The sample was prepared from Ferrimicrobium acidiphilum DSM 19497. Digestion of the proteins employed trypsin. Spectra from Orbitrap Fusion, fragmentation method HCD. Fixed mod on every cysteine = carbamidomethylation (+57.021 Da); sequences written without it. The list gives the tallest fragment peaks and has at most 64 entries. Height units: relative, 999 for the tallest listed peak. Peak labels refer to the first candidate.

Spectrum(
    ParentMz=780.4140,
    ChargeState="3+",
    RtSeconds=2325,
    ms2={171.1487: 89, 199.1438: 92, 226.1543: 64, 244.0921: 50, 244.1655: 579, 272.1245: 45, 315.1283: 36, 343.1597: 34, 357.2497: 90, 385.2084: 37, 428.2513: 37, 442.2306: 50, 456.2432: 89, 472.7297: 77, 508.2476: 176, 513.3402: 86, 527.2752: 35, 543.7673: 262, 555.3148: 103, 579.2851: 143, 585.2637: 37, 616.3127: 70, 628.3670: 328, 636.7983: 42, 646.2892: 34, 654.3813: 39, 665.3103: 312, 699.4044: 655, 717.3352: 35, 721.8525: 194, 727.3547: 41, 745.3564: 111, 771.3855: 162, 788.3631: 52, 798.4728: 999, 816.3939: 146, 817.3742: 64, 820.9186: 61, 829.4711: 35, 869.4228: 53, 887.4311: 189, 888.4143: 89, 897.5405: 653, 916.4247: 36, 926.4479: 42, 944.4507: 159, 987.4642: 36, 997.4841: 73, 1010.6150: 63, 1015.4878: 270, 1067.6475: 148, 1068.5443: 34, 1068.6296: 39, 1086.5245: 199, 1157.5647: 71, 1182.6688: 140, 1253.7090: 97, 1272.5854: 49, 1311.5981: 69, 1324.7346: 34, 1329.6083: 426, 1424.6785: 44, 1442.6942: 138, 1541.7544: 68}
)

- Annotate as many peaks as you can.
  244.1655 (y2+) | 357.2497 (y3+) | 513.3402 (y5+) | 628.3670 (y6+) | 699.4044 (y7+) | 798.4728 (y8+) | 897.5405 (y9+) | 1010.6150 (y10+) | 1067.6475 (y11+) | 1182.6688 (y12+) | 1253.7090 (y13+) | 199.1438 (b2+) | 616.3127 (b7+) | 745.3564 (b8+) | 816.3939 (b9+) | 887.4311 (b10+) | 944.4507 (b11+) | 1015.4878 (b12+) | 1086.5245 (b13+) | 1157.5647 (b14+) | 1272.5854 (b15+) | 1329.6083 (b16+) | 1442.6942 (b17+) | 1541.7544 (b18+) | 226.1543 (y2-H2O+) | 869.4228 (b10-H2O+) | 926.4479 (b11-H2O+) | 997.4841 (b12-H2O+) | 1311.5981 (b16-H2O+) | 1424.6785 (b17-H2O+) | 171.1487 (a2+) | 244.0921 (internal AN[+0.9840]G) | 272.1245 (internal AAE) | 315.1283 (internal AAN[+0.9840]G) | 343.1597 (internal AAEA) | 385.2084 (internal N[+0.9840]GLV)

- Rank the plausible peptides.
  VVGSMAAEAAGAAAN[+0.9840]GLVVAN[+0.9840]GVIPK [99%]

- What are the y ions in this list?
  y2, y3, y5, y6, y7, y8, y9, y10, y11, y12 and y13.

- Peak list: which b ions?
  b2, b7, b8, b9, b10, b11, b12, b13, b14, b15, b16, b17 and b18.

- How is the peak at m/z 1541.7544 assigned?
  Ion b18+ is the peak at m/z 1541.7544: the first 18 residues (VVGSMAAEAAGAAANGLV), charge 1+.

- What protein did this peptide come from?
  NMT1/THI5 like protein (FEAC_16880, A0A0D8FTJ8), residues 115 to 140.